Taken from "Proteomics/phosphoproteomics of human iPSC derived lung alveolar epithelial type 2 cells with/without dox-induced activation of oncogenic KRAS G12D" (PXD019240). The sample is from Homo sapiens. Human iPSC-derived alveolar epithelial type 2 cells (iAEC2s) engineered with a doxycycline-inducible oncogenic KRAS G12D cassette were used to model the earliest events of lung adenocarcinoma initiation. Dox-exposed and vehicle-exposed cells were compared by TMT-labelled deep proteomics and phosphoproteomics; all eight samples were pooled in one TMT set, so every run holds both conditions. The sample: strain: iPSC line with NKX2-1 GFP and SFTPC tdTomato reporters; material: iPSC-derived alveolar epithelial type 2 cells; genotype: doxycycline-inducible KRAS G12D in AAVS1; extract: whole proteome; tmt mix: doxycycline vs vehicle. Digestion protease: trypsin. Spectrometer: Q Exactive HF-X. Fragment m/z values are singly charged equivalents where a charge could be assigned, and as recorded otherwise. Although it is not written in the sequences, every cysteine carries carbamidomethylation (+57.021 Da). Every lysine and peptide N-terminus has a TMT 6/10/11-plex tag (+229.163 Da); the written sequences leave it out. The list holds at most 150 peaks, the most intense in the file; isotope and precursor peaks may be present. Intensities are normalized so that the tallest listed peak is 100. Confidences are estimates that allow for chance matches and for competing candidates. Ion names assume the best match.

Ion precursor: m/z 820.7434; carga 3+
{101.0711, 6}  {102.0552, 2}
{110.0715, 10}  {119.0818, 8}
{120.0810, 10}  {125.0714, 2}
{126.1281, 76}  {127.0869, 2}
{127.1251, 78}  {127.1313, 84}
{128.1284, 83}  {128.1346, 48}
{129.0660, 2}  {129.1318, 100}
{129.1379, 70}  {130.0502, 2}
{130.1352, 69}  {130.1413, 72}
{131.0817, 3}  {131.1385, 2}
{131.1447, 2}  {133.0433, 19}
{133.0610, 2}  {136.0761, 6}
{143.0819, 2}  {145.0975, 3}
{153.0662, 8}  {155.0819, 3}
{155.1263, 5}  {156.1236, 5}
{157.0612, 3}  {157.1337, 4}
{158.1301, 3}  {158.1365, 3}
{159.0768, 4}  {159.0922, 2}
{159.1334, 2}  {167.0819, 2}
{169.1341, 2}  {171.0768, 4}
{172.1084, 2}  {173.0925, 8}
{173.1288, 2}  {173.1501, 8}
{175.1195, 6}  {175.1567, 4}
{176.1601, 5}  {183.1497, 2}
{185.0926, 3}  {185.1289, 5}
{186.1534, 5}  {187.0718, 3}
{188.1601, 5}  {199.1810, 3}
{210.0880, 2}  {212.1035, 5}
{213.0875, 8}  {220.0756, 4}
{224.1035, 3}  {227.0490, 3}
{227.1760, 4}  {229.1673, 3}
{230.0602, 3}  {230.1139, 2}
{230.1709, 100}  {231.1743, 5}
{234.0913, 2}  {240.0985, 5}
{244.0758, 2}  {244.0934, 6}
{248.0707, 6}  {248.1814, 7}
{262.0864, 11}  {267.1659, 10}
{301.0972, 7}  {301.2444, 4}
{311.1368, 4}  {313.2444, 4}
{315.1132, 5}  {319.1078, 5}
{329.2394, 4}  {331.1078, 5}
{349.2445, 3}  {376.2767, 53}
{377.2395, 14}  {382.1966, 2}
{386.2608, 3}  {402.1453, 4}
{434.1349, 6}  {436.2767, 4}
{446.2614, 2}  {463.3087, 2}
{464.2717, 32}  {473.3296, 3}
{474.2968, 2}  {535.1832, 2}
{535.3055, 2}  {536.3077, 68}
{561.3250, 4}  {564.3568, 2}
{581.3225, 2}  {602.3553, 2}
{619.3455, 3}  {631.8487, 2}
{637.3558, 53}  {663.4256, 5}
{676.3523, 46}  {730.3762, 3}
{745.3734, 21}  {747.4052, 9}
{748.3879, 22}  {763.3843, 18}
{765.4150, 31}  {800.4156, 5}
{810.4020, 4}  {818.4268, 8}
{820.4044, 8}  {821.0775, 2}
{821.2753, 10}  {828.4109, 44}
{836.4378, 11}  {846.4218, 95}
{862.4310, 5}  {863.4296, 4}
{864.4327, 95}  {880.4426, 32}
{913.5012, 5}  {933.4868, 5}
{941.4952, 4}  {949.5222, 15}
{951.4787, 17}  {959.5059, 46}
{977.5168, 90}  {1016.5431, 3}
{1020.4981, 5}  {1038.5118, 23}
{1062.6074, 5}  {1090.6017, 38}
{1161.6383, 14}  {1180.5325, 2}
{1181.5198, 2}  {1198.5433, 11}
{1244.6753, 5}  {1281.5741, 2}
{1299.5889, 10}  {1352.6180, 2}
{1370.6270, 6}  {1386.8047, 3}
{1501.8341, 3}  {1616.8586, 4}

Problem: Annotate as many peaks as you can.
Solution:
- 376.2767: y1
- 536.3077: y2
- 637.3558: y3
- 765.4150: y4
- 880.4426: y5
- 951.4787: y6
- 1038.5118: y7
- 1198.5433: y8
- 1299.5889: y9
- 1370.6270: y10
- 377.2395: b1
- 464.2717: b2
- 561.3250: b3
- 676.3523: b4
- 763.3843: b5
- 864.4327: b6
- 977.5168: b7
- 1090.6017: b8
- 1161.6383: b9
- 619.3455: y3-18
- 747.4052: y4-18
- 748.3879: y4-17
- 862.4310: y5-18
- 1020.4981: y7-18
- 1180.5325: y8-18
- 1181.5198: y8-17
- 1281.5741: y9-18
- 1352.6180: y10-18
- 446.2614: b2-18
- 745.3734: b5-18
- 846.4218: b6-18
- 959.5059: b7-18
- 1244.6753: b10-18
- 349.2445: a1
- 436.2767: a2
- 836.4378: a6
- 949.5222: a7
- 1062.6074: a8
- 131.0817: internal-SA-28
- 145.0975: internal-AT-28
- 155.0819: internal-AT-18
- 157.1337: internal-LA-28
- 159.0768: internal-SA
- 167.0819: internal-SP-18
- 173.0925: internal-AT
- 185.0926: internal-SP
- 185.1289: internal-LA
- 187.0718: internal-AD
- 199.1810: internal-LL-28
- 212.1035: internal-QT-18
- 213.0875: internal-PD
- 220.0756: internal-CS-28
- 227.1760: internal-LL
- 230.0602: internal-CS-18
- 230.1139: internal-QT
- 234.0913: internal-TC-28
- 244.0758: internal-TC-18
- 244.0934: internal-DQ
- 248.0707: internal-CS
- 262.0864: internal-TC
- 301.0972: internal-CSA-18
- 319.1078: internal-CSA
- 434.1349: internal-CSAD
- 101.0711: Imm-Q
- 120.0810: Imm-F
- 133.0433: Imm-C(cam)
- 230.1709: whole tag
- 126.1281: reporter
- 127.1251: reporter
- 127.1313: reporter
- 128.1284: reporter
- 128.1346: reporter
- 129.1318: reporter
- 129.1379: reporter
- 130.1352: reporter
- 130.1413: reporter
- 131.1385: reporter
- 131.1447: reporter
- 231.1743: whole tag 13C
- 863.4296: y5-18 13C

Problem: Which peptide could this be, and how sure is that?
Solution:
* FSPDSTLLATCSADQTCK (0.99)

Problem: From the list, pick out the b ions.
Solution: b1, b2, b3, b4, b5, b6, b7, b8 and b9.

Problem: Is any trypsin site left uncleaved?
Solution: There are none.

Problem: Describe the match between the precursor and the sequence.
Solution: Calculation gives m/z 820.7432, hence an error of +0.2 ppm.

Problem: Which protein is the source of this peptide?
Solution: Target of rapamycin complex subunit LST8 (MLST8, Q9BVC4), residues 228 to 245.